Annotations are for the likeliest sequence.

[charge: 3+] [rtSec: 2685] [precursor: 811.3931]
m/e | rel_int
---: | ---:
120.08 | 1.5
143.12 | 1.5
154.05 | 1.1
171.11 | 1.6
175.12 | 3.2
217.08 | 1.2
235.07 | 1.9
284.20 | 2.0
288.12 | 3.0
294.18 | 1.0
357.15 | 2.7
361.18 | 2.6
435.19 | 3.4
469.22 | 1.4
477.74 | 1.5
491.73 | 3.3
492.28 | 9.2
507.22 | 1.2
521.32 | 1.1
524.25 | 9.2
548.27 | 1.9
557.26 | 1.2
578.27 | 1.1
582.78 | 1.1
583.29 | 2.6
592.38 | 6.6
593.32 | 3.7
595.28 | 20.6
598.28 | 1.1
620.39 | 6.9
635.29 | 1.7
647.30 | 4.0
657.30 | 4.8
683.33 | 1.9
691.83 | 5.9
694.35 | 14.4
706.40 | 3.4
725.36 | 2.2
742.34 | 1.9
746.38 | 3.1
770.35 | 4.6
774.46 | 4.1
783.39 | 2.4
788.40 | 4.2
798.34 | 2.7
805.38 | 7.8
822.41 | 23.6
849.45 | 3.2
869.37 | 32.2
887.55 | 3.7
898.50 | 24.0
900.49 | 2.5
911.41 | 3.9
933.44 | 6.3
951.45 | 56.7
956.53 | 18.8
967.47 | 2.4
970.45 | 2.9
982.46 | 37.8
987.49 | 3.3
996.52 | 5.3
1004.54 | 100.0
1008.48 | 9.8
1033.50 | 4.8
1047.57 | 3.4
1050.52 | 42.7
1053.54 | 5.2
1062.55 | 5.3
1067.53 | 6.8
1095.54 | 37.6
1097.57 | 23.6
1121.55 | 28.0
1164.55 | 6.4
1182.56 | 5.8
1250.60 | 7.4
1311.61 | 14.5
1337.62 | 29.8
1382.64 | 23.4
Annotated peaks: 143.12: internal AV-CO, 171.11: internal AV, 175.12: y1, 217.08: internal SE, 288.12: internal SEA, 361.18: y3, 435.19: b8++, 491.73: b9++, 507.22: y4-NH3, 524.25: y4, 548.27: b10++, 582.78: b11-H2O++, 595.28: y5, 647.30: b12-H2O++, 657.30: b6, 691.83: b13++, 694.35: y6, 822.41: y7, 869.37: b8, 933.44: y8-H2O, 951.45: y8, 982.46: b9, 1033.50: y9-NH3, 1050.52: y9, 1095.54: b10, 1121.55: y10, 1164.55: b11-H2O, 1182.56: b11, 1250.60: y11, 1311.61: b12, 1337.62: y12, 1382.64: b13
Best candidate: AGEERNPDLISEAVEQVAYADR
Assignment confidence: secure
Mods: none; Share of listed intensity explained: 59%; Precursor neutral mass: 2431.157 Da; Residues whose order the peaks leave open: A1-N6, P7-D8, A20-D21

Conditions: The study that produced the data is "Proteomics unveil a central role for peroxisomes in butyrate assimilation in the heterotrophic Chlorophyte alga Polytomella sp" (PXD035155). This one is from Polytomella sp. SAG 198.80. Recorded for this sample: strain: SAG 198.80; material: cells; medium: HBP medium with butyrate (1 gC/L); time: exponential growth phase. Digested with trypsin. Which instrument? Q Exactive HF.